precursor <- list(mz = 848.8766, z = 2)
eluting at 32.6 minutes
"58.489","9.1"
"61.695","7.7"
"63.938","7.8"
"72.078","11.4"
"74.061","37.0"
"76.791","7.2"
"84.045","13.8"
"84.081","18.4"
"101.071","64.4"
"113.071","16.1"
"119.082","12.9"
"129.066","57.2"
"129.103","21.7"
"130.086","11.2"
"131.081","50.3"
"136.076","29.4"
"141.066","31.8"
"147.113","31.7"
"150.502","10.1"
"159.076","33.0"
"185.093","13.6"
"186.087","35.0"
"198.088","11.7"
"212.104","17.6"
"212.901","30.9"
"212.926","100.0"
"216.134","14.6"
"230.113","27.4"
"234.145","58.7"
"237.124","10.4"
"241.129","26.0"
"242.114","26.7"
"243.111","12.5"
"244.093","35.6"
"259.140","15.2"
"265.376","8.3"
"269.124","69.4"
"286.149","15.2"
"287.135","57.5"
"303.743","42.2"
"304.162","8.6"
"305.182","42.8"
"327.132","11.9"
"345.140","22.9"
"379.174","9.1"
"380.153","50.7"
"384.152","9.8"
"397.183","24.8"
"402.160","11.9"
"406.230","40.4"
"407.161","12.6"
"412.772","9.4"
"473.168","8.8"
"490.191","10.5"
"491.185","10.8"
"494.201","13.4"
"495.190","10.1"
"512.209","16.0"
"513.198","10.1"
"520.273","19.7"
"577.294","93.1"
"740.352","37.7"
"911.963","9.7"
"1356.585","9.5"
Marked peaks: 74.061 (immonium T); 84.045 (immonium Q-NH3); 84.081 (immonium K-NH3); 101.071 (a2); 129.066 (b2); 129.103 (y1-H2O); 130.086 (y1-NH3); 131.081 (internal GT-CO); 136.076 (immonium Y); 141.066 (internal GT-H2O); 147.113 (y1); 159.076 (internal GT); 186.087 (b3); 212.104 (internal TQ-H2O); 216.134 (y2-H2O); 230.113 (internal TQ); 234.145 (y2); 244.093 (internal QD); 259.140 (a4); 269.124 (b4-H2O); 287.135 (b4); 305.182 (y3); 327.132 (internal YY); 345.140 (internal TQD); 397.183 (b5-H2O); 402.160 (internal GTQD); 406.230 (y4); 512.209 (b6-H2O); 513.198 (b6-NH3); 520.273 (y5); 577.294 (y6); 740.352 (y7)
Candidate peptides:
1. GAGTQDYTYYGNTASK: confident, 99%
PTMs: none
Molecular formula: C73H105N19O28
Theoretical neutral mass: 1695.7376 Da
Mass error: +0.6 ppm
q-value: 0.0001
Neutral mass: 1695.739 Da

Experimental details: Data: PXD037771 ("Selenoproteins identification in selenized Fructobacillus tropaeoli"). Species sampled: Fructobacillus tropaeoli. The sample: strain: CRL 2034; material: cell-free extract; medium: MRSf; time: 24 h growth; extract: size-exclusion chromatography selenium peak fraction, trypsin digest. Proteins were cut into peptides with trypsin. Spectra were recorded on Q Exactive HF using HCD fragmentation.